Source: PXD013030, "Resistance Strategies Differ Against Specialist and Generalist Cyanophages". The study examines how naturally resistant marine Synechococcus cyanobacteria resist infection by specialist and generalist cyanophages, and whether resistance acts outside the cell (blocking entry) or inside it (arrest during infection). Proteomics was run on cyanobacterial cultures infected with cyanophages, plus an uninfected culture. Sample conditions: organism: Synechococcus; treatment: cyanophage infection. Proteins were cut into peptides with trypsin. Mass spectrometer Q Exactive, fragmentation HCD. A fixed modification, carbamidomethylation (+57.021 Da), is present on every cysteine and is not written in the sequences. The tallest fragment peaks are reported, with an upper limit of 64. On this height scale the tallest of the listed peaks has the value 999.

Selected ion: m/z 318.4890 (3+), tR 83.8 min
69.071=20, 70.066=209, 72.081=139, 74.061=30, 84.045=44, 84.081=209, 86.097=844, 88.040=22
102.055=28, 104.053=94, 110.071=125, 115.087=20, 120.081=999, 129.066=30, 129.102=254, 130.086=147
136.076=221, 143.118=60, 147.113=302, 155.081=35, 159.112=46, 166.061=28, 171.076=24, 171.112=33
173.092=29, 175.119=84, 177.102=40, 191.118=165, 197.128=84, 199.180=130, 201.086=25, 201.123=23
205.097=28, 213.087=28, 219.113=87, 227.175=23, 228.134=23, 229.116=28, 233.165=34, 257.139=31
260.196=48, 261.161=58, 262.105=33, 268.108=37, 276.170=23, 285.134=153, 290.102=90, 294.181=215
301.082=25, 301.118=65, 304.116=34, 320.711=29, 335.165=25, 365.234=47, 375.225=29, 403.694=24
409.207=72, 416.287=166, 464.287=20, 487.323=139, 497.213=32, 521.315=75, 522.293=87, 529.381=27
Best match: FHPDYFK
Certainty: almost certain
Calculated monoisotopic mass: 952.4443 Da; Observed mass: 952.445 Da
Peak labels: 147.113 is y1, 74.061 is y1++, 294.181 is y2, 335.165 is y5++, 403.694 is y6++, 285.134 is b2, 497.213 is b4, 129.102 is y1-H2O, 130.086 is y1-NH3, 276.170 is y2-H2O, 257.139 is a2, 70.066 is Imm-P, 84.081 is Imm-K-NH3, 88.040 is Imm-D, 110.071 is Imm-H, 120.081 is Imm-F, 136.076 is Imm-Y